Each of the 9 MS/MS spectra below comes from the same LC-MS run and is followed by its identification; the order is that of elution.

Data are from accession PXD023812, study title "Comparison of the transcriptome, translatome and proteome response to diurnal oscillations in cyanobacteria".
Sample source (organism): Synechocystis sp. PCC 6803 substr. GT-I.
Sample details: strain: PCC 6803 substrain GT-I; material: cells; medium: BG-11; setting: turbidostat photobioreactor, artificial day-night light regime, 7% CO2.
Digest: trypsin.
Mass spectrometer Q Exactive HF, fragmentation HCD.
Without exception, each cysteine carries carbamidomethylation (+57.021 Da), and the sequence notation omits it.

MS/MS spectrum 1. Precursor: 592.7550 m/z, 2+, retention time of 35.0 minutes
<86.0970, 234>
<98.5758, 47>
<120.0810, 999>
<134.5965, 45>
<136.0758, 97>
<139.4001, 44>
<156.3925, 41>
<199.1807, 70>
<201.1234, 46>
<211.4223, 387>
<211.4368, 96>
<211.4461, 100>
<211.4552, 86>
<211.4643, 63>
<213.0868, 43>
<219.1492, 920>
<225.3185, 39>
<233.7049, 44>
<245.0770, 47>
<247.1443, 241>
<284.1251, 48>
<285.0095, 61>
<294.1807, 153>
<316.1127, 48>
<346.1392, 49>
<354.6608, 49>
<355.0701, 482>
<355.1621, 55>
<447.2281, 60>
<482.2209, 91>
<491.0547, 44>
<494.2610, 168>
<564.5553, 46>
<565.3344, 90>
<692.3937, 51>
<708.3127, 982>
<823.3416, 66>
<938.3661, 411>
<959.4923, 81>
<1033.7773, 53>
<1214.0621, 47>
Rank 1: FVDDPEFCR [99%]
Modified residues: only the fixed ones; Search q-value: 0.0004; Stretches of unproven order: F1-V2, P5-E6, F7-R9
Labelled peaks: 120.0810: Imm-F, 708.3127: y5+, 219.1492: a2+, 938.3661: y7+, 247.1443: b2+, 482.2209: y3+, 823.3416: y6+, 354.6608: y5++, 213.0868: internal-DP

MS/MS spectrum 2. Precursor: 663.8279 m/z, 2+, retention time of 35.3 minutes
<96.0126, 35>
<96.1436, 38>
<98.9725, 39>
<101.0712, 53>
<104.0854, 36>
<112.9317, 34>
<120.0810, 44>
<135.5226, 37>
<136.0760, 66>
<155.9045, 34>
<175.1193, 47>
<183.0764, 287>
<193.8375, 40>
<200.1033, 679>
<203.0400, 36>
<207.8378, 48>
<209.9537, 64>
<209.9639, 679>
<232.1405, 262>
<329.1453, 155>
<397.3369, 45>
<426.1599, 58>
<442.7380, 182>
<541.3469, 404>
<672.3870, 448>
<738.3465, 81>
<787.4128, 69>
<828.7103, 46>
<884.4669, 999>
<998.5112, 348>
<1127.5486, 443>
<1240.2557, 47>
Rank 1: AQENPDMPLVGR [99%]
Modified residues: none; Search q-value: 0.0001; Stretches of unproven order: A1-Q2, P8-V10
Labelled peaks: 884.4669: y8+, 200.1033: b2+, 672.3870: y6+, 1127.5486: y10+, 541.3469: y5+, 998.5112: y9+, 183.0764: b2-NH3+, 232.1405: y2+, 442.7380: y8++, 329.1453: b3+, 787.4128: y7+, 426.1599: b4-NH3+, 101.0712: Imm-Q, 175.1193: y1+

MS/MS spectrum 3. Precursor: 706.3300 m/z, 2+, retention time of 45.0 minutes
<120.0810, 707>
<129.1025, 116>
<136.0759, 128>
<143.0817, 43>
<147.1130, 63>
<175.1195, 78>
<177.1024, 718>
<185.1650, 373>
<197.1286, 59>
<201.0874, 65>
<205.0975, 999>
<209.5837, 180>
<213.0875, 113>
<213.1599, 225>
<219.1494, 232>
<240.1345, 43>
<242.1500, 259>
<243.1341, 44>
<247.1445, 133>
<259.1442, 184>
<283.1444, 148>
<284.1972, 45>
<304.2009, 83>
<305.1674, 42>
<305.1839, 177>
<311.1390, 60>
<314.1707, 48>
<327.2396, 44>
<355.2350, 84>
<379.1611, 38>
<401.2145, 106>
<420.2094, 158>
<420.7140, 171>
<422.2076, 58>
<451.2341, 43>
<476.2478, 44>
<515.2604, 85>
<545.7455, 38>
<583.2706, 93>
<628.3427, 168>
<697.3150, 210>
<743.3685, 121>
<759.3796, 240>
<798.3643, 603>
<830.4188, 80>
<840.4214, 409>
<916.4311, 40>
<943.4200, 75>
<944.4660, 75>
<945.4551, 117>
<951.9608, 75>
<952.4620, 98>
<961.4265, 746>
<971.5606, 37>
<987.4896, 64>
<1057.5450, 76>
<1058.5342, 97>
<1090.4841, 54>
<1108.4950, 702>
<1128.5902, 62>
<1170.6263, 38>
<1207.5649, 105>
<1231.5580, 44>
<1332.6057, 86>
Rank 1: GFVFYTNYDSAK [99%]
Modified residues: none; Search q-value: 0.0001; Stretches of unproven order: G1-F2, S10-A11
Labelled peaks: 205.0975: b2+, 961.4265: y8+, 177.1024: a2+, 120.0810: Imm-F, 1108.4950: y9+, 798.3643: y7+, 219.1494: internal-FV-CO, 697.3150: y6+, 305.1839: y3+, 420.2094: y4+, 283.1444: internal-FY-CO, 247.1445: internal-FV, 136.0759: Imm-Y, 129.1025: y1-H2O+, 1207.5649: y10+, 583.2706: y5+, 943.4200: y8-H2O+, 147.1130: y1+, 311.1390: internal-FY, 1090.4841: y9-H2O+, 451.2341: b4+, 545.7455: y9-H2O++, 379.1611: internal-YTN
Apparently also in the isolation window: AAVILNAPWGANSK (2+), giving 143.0817: b2+, 242.1500: b3+, 355.2350: b4+, 476.2478: y5+, 759.3796: y7+, 830.4188: y8+, 944.4660: y9+, 1057.5450: y10+, 1170.6263: y11+

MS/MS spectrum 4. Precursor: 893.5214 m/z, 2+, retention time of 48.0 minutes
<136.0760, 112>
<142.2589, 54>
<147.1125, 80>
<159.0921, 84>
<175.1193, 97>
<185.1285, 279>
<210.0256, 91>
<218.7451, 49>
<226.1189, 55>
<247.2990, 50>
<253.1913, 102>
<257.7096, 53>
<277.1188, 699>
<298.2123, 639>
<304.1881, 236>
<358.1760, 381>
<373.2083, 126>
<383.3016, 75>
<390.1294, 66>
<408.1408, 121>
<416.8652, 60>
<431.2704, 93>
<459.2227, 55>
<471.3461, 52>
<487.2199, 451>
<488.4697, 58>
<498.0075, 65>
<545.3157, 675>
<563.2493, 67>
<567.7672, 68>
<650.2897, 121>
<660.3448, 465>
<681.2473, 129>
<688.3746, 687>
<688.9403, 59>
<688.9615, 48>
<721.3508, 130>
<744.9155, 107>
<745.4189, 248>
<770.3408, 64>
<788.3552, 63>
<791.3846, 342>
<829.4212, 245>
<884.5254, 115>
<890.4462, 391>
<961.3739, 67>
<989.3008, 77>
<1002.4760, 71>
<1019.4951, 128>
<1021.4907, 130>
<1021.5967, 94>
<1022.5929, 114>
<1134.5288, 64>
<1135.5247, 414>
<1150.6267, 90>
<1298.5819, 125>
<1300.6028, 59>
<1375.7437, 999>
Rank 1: LALLPQEHLQALGNLR [90%]
Modified residues: none; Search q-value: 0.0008; Stretches of unproven order: L1-A2, P5-Q6, L9-L15
Labelled peaks: 1375.7437: y12+, 688.3746: y12++, 298.2123: b3+, 185.1285: b2+, 884.5254: y8+, 1022.5929: y9+ M+1, 744.9155: y13++, 175.1193: y1+, 1021.5967: y9+, 1150.6267: y10+

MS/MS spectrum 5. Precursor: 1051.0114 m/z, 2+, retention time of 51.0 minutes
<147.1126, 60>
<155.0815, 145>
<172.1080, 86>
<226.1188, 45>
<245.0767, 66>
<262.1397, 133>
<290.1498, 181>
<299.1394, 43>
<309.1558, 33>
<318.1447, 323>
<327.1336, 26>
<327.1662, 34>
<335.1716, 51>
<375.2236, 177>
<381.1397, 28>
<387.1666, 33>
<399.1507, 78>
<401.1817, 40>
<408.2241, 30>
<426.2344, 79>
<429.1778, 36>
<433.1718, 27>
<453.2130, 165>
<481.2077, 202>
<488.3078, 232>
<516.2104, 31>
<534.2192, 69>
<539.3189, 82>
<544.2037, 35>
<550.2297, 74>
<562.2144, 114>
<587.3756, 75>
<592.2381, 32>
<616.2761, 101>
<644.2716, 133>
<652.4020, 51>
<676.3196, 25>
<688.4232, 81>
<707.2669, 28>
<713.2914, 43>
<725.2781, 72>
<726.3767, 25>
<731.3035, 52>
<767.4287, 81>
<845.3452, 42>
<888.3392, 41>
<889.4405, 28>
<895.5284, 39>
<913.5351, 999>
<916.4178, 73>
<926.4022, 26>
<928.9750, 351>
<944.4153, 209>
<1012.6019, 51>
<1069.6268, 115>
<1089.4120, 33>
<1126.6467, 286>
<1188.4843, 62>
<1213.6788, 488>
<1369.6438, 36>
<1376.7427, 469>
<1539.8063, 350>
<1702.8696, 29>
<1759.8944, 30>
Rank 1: DEPGYYYSGGVPQTVILDK [99%]
Modified residues: none; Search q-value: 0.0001; Stretches of unproven order: D1-E2, P12-Q13
Labelled peaks: 913.5351: y8+, 1213.6788: y12+, 1376.7427: y13+, 928.9750: y17++, 1539.8063: y14+, 318.1447: internal-PGY, 1126.6467: y11+, 488.3078: y4+, 481.2077: internal-PGYY, 375.2236: y3+, 155.0815: internal-PG, 644.2716: internal-PGYYY, 262.1397: y2+, 1069.6268: y10+, 562.2144: b5+, 539.3189: internal-PQTVI, 688.4232: y6+, 426.2344: internal-VPQT, 399.1507: b4+, 587.3756: y5+, 725.2781: b6+, 534.2192: a5+, 245.0767: b2+, 1188.4843: b11+, 147.1126: y1+, 731.3035: internal-PGYYYS, 652.4020: internal-PQTVIL, 1012.6019: y9+, 226.1188: internal-PQ, 299.1394: internal-YY-CO, 888.3392: b7+, 895.5284: y8-H2O+, 544.2037: b5-H2O+, 327.1662: internal-PQT, 1089.4120: b10+, 309.1558: internal-PQT-H2O, 1759.8944: y16+, 1702.8696: y15+, 381.1397: b4-H2O+, 707.2669: b6-H2O+, 327.1336: internal-YY

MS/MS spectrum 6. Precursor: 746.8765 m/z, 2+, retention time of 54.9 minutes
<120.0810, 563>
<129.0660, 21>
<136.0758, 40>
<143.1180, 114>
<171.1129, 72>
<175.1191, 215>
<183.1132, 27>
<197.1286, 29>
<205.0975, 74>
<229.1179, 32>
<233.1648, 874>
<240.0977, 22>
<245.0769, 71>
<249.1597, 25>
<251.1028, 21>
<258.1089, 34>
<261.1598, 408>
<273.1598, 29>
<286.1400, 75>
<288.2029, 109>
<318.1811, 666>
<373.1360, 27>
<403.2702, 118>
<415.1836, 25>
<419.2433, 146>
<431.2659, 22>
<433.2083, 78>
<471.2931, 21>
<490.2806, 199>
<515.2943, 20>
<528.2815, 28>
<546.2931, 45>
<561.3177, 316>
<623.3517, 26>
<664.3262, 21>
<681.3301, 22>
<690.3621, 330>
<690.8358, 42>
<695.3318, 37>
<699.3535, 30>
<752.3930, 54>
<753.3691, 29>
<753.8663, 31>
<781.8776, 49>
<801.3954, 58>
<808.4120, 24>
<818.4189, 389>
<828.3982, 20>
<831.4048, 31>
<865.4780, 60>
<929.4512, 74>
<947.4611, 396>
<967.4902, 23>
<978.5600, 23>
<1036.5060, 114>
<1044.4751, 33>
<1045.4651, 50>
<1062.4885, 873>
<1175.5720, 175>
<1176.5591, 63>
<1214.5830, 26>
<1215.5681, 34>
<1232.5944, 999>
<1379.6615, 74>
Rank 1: LFGLDEQEAAMLR [99%]
Modified residues: none; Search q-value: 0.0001; Stretches of unproven order: none
Labelled peaks: 1232.5944: y11+, 233.1648: a2+, 1062.4885: y9+, 318.1811: b3+, 120.0810: Imm-F, 261.1598: b2+, 947.4611: y8+, 818.4189: y7+, 690.3621: y6+, 561.3177: y5+, 175.1191: y1+, 490.2806: y4+, 1175.5720: y10+, 419.2433: y3+, 403.2702: a4+, 143.1180: internal-GL-CO, 288.2029: y2+, 433.2083: internal-FGLD, 286.1400: internal-GLD, 1379.6615: y12+, 205.0975: internal-FG, 929.4512: y8-H2O+, 171.1129: internal-GL, 245.0769: internal-DE, 801.3954: y7-NH3+, 1045.4651: y9-NH3+, 546.2931: b5+, 258.1089: internal-EQ, 1215.5681: y11-NH3+, 1044.4751: y9-H2O+, 229.1179: internal-LD, 528.2815: b5-H2O+, 373.1360: internal-DEQ, 1214.5830: y11-H2O+, 415.1836: internal-GLDE, 681.3301: y12-H2O++, 240.0977: internal-EQ-H2O, 431.2659: b4+

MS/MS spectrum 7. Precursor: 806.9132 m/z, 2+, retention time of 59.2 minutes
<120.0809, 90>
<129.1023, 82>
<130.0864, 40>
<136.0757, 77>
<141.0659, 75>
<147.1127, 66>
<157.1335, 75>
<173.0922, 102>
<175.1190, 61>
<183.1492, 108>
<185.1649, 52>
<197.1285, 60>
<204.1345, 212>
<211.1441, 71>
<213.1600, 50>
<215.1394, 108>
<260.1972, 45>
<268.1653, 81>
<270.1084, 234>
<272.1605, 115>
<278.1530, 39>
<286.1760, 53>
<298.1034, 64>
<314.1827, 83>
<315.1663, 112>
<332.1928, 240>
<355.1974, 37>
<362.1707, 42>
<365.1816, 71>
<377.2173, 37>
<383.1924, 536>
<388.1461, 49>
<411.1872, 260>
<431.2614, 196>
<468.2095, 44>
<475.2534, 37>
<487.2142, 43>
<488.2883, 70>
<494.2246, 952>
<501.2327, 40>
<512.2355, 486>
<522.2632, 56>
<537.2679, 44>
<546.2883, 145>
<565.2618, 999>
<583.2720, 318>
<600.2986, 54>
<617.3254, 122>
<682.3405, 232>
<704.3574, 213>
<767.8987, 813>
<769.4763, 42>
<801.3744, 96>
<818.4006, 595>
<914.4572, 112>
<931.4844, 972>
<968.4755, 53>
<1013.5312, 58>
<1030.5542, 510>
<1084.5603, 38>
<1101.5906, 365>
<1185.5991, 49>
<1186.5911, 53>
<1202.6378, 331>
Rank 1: (pyro)-QDAITAVINSADVQGK [99%]
Modified residues: cyclisation to pyroglutamate on the N-terminus; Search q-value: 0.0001; Stretches of unproven order: Q1-A3
Labelled peaks: 565.2618: b6-H2O+, 931.4844: y9+, 494.2246: b5-H2O+, 818.4006: y8+, 383.1924: a4+, 1030.5542: y10+, 512.2355: b5+, 1101.5906: y11+, 1202.6378: y12+, 583.2720: b6+, 411.1872: b4+, 332.1928: y3+, 270.1084: a3+, 682.3405: b7+, 704.3574: y7+, 204.1345: y2+, 431.2614: y4+, 546.2883: y5+, 617.3254: y6+, 272.1605: internal-TAV, 315.1663: y3-NH3+, 914.4572: y9-NH3+, 215.1394: internal-IT, 173.0922: internal-TA, 801.3744: y8-NH3+, 314.1827: y3-H2O+, 129.1023: y1-H2O+, 268.1653: internal-AIT-H2O, 147.1127: y1+, 298.1034: b3+, 197.1285: internal-IT-H2O, 1013.5312: y10-NH3+, 600.2986: y6-NH3+, 286.1760: internal-AIT, 185.1649: internal-VI-CO, 213.1600: internal-VI, 388.1461: internal-NSAD, 130.0864: y1-NH3+, 1084.5603: y11-NH3+

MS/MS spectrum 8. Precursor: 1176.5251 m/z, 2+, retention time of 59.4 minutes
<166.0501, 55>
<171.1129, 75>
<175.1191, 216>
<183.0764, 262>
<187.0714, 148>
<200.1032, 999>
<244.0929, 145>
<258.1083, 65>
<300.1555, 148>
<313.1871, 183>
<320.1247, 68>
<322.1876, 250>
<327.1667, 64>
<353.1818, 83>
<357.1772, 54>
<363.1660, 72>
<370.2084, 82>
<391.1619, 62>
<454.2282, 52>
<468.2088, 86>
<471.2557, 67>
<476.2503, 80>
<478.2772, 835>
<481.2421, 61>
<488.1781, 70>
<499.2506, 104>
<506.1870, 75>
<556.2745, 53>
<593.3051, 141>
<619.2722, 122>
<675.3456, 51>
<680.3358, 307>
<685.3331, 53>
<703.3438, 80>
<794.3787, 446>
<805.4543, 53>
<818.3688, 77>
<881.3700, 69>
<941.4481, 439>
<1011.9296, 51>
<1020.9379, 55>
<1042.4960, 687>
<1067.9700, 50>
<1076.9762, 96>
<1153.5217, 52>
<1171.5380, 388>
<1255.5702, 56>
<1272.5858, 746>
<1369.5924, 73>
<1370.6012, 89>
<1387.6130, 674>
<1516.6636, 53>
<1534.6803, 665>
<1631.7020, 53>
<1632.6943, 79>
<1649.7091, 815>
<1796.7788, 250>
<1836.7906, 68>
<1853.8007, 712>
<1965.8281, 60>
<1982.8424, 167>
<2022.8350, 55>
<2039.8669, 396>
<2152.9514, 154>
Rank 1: AQLGEGFDFDTETFNSDGVFR [99%]
Modified residues: none; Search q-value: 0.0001; Stretches of unproven order: A1-Q2, G18-V19
Labelled peaks: 200.1032: b2+, 478.2772: y4+, 1649.7091: y14+, 1272.5858: y11+, 1853.8007: y16+, 1042.4960: y9+, 1387.6130: y12+, 1534.6803: y13+, 794.3787: y7+, 941.4481: y8+, 2039.8669: y18+, 1171.5380: y10+, 680.3358: y6+, 183.0764: b2-NH3+, 322.1876: y2+, 1796.7788: y15+, 175.1191: y1+, 313.1871: b3+, 1982.8424: y17+, 2152.9514: y19+, 187.0714: internal-GE, 300.1555: internal-LGE, 244.0929: internal-GEG, 593.3051: y5+, 499.2506: b5+, 1076.9762: y19++, 1370.6012: y12-H2O+ M+1, 353.1818: b4-NH3+, 370.2084: b4+, 703.3438: b7+, 1632.6943: y14-NH3+, 818.3688: b8+, 171.1129: internal-LG, 1369.5924: y12-H2O+, 363.1660: internal-TFN, 320.1247: internal-GFD, 471.2557: a5+, 391.1619: internal-GEGF, 481.2421: b5-H2O+, 1965.8281: y17-NH3+, 1255.5702: y11-NH3+, 2022.8350: y18-NH3+, 357.1772: internal-LGEG, 685.3331: b7-H2O+, 556.2745: b6+, 1516.6636: y13-H2O+, 1631.7020: y14-H2O+, 1153.5217: y10-H2O+, 675.3456: a7+, 1011.9296: y18-NH3++, 1067.9700: y19-H2O++

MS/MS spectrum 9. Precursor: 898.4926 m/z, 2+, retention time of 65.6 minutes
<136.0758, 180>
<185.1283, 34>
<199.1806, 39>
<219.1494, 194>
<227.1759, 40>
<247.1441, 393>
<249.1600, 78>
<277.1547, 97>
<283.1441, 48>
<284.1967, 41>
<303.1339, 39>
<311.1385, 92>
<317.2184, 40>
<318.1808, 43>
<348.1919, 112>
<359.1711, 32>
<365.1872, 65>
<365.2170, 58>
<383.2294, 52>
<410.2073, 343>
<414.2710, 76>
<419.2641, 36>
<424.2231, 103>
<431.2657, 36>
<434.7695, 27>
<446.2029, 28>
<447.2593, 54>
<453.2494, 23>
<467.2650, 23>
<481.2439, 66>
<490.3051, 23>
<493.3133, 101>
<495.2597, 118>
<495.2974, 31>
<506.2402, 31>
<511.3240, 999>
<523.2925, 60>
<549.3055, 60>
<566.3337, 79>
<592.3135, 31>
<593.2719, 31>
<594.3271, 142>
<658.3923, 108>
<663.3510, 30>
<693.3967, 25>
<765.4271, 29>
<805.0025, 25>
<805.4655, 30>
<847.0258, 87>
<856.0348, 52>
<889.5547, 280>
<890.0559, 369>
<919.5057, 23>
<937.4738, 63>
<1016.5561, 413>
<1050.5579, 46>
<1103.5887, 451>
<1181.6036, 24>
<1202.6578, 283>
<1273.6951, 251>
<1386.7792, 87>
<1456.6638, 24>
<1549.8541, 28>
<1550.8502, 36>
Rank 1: VFYLAVSPNFFPPGIK [99%]
Modified residues: none; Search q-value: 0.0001; Stretches of unproven order: V1-F2, G14-K16
Labelled peaks: 511.3240: y5+, 1103.5887: y10+, 1016.5561: y9+, 247.1441: b2+, 410.2073: b3+, 1202.6578: y11+, 1273.6951: y12+, 219.1494: a2+, 136.0758: Imm-Y, 594.3271: b5+, 495.2597: internal-FYLA, 348.1919: internal-YLA, 658.3923: y6+, 424.2231: internal-FYL, 277.1547: internal-YL, 311.1385: internal-FY, 1386.7792: y13+, 566.3337: a5+, 249.1600: internal-YL-CO, 414.2710: y4+, 523.2925: b4+, 365.2170: internal-PPGI, 447.2593: internal-YLAV, 283.1441: internal-FY-CO, 284.1967: internal-LAV, 317.2184: y3+, 1550.8502: y14+ M+1, 185.1283: internal-LA, 359.1711: internal-PNF, 495.2974: a4+, 506.2402: internal-PNFF, 805.4655: y7+, 1549.8541: y14+, 446.2029: internal-SPNF, 693.3967: b6+, 919.5057: y8+